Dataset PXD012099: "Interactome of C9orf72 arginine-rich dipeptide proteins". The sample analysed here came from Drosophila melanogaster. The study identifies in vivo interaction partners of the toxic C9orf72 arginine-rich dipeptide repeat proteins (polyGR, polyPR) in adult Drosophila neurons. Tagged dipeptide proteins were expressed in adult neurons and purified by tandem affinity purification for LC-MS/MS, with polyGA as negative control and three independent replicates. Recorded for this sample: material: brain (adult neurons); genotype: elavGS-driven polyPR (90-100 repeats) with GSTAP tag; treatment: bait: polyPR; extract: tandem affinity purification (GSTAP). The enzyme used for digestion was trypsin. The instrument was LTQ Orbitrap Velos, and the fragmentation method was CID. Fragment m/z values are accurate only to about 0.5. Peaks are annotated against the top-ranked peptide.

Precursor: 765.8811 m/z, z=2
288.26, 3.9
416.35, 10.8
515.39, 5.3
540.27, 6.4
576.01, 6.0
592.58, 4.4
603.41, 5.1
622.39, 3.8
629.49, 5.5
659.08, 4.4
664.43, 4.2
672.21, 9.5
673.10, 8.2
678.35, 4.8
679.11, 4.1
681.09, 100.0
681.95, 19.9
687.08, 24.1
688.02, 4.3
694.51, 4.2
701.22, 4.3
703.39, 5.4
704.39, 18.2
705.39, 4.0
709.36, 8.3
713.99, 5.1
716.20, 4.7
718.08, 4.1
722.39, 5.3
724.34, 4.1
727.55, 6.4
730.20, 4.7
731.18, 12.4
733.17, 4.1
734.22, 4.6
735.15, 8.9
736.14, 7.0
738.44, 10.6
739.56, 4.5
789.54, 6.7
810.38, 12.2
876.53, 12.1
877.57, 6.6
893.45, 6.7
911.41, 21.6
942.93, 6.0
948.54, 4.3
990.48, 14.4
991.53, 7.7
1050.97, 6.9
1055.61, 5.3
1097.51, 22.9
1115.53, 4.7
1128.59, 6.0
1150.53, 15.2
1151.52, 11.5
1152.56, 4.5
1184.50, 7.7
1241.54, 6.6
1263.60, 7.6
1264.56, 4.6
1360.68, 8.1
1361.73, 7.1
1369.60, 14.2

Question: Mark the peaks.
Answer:
288.26,y2
416.35,y3
515.39,y4
629.49,y5
789.54,y6
876.53,y7
990.48,y8
1150.53,y9
1263.60,y10
1360.68,y11
681.09,y11++
1115.53,b9
724.34,b6-H2O
1097.51,b9-H2O
877.57,y7 M+1
991.53,y8 M+1
1151.52,y9 M+1
1264.56,y10 M+1
1361.73,y11 M+1

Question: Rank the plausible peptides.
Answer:
1. (+57.02)-IPLC(+57.02)NSC(+57.02)NVQIR [highly likely]

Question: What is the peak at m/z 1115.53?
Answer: The peak at m/z 1115.53 is the ion b9, which here means the first 9 residues (IPLCNSCNV), charge 1+.

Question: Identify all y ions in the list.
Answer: y2, y3, y4, y5, y6, y7, y8, y9, y10 and y11.